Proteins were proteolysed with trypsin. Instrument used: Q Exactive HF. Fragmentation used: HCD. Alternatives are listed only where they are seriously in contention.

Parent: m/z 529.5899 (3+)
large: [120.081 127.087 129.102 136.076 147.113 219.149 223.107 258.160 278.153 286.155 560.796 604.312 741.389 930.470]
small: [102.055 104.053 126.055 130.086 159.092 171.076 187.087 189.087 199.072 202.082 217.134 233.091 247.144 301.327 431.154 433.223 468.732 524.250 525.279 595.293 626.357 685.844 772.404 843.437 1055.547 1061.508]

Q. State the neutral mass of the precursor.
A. By the relation M = (m/z − 1.00728) × 3, M is 1585.748 Da.

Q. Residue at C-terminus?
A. K (lysine).

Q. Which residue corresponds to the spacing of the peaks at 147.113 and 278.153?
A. The spacing of 131.040 matches methionine (M), whose residue mass is 131.040.

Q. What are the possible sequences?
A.
1) ESYSALMRELEMK (99%)

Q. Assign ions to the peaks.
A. 102.055 is a1; 104.053 is Imm-M; 129.102 is y1-18; 130.086 is y1-17; 136.076 is Imm-Y; 147.113 is y1; 189.087 is a2; 199.072 is b2-18; 278.153 is y2; 468.732 is y7^2+; 525.279 is y8^2+; 560.796 is y9^2+; 604.312 is y10^2+; 685.844 is y11^2+
Likely also present: VWFVSNIDGTHIAK (3+, m/z 529.62): 286.155 is b2; 433.223 is b3; 626.357 is y6; 741.389 is y7; 1055.547 is y10